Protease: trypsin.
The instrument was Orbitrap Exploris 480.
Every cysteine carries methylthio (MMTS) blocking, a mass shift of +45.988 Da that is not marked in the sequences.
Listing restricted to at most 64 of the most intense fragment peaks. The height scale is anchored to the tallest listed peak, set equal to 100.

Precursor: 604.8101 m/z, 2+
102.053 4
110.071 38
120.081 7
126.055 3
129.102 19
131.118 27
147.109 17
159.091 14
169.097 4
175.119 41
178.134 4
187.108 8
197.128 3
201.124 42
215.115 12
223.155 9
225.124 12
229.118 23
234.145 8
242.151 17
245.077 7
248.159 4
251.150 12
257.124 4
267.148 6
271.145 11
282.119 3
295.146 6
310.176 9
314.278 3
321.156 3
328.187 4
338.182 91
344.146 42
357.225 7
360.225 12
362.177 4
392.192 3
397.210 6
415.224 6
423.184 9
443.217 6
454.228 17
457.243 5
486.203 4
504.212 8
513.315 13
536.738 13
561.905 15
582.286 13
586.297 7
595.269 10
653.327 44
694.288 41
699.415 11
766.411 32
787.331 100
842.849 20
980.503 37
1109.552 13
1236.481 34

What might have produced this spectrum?
#1 VEDVIAQGYSK, probability 99%

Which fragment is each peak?
129.10 -> y(1)-H2O; 201.12 -> a(2); 229.12 -> b(2); 234.15 -> y(2); 257.12 -> int AQG; 328.19 -> int DVI; 344.15 -> b(3); 397.21 -> y(3); 443.22 -> b(4); 454.23 -> y(4); 582.29 -> y(5); 653.33 -> y(6); 766.41 -> y(7); 980.50 -> y(9); 1109.55 -> y(10)